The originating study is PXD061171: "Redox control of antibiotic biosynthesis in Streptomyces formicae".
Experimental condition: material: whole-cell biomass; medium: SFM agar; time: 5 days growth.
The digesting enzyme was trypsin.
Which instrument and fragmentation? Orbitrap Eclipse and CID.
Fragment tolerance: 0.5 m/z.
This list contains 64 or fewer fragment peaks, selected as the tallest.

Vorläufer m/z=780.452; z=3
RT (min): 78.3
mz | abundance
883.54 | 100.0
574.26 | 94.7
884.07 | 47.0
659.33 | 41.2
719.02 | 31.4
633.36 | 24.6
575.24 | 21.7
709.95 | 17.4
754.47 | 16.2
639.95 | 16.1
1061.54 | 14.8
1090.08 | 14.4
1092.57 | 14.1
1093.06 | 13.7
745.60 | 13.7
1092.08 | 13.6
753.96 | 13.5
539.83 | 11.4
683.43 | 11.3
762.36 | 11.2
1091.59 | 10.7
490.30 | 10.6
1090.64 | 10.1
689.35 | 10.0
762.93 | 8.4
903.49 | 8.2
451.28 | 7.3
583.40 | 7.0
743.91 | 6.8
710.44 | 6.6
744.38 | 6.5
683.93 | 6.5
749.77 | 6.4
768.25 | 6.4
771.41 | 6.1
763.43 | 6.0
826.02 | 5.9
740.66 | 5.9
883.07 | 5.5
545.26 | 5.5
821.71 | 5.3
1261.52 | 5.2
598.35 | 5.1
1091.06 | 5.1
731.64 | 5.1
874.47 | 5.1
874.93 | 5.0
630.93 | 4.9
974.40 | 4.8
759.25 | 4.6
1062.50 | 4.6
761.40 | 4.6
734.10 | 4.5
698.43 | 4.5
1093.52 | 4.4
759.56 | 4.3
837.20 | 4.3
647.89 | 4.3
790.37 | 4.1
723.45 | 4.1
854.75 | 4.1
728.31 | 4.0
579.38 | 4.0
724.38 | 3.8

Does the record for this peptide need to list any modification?
Yes. To be listed: a TMTpro tag on the N-terminus and a TMTpro tag on K1.

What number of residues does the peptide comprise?
17 residues in total.

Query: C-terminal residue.
Residue: arginine (R).

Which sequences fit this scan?
[TMTpro]-K[TMTpro]IEVSLSAITDPSTGGR
Est. probability: 99%

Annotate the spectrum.
574.26 is y6; 689.35 is y7; 790.37 is y8; 903.49 is y9; 974.40 is y10; 1061.54 is y11; 1261.52 is y13; 745.60 is y15++; 490.30 is b3++; 539.83 is b4++; 639.95 is b6++; 683.43 is b7++; 719.02 is b8++; 826.02 is b10++; 883.54 is b11++; 709.95 is b8-H2O++; 575.24 is y6 13C; 1062.50 is y11 13C